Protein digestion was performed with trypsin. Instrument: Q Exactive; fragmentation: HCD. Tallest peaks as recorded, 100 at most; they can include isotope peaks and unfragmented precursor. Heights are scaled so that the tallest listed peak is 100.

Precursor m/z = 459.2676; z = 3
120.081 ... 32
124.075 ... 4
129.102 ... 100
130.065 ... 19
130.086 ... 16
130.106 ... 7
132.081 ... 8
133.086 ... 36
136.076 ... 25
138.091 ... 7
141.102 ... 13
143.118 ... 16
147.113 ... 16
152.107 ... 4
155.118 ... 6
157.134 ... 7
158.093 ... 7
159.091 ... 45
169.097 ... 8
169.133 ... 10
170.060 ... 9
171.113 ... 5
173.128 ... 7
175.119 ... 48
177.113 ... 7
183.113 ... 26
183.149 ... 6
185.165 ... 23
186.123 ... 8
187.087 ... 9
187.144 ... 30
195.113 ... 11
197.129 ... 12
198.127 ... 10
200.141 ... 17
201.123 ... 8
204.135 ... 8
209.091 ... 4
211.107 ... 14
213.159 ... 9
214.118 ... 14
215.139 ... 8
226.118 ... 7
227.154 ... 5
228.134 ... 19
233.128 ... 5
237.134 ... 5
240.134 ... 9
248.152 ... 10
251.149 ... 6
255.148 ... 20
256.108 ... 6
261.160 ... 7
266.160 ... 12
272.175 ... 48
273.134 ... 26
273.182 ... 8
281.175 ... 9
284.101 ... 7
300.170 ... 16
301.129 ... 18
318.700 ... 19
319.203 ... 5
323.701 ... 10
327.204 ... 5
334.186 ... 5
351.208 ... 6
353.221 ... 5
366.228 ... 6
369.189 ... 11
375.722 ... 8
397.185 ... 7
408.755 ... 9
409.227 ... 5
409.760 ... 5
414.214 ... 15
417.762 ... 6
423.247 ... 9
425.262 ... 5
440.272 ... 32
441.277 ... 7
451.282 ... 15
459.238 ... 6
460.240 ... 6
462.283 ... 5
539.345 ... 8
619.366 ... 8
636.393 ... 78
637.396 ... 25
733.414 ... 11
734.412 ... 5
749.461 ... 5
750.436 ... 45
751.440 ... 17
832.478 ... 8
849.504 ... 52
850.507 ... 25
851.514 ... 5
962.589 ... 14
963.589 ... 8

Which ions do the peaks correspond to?
175.119 y1 | 440.272 y3 | 539.345 y4 | 636.393 y5 | 318.700 y5 2+ | 750.436 y6 | 375.722 y6 2+ | 849.504 y7 | 962.589 y8 | 228.134 b2 | 414.214 b3 | 158.093 y1-NH3 | 423.247 y3-NH3 | 619.366 y5-NH3 | 733.414 y6-NH3 | 832.478 y7-NH3 | 211.107 b2-NH3 | 397.185 b3-NH3 | 200.141 a2 | 327.204 internal-IVN | 334.186 internal-PVH | 462.283 internal-PVHK | 159.091 immonium W | 319.203 y5 2+ 13C | 441.277 y3 13C | 637.396 y5 13C | 734.412 y6-NH3 13C | 751.440 y6 13C | 850.507 y7 13C | 851.514 y7 13C2 | 963.589 y8 13C

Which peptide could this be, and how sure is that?
INWIVNPVHKR
Posterior probability: 0.99

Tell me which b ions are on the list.
b2 and b3.

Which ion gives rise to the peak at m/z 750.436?
What appears at m/z 750.436 is y6, namely the last 6 residues (NPVHKR), charge 1+.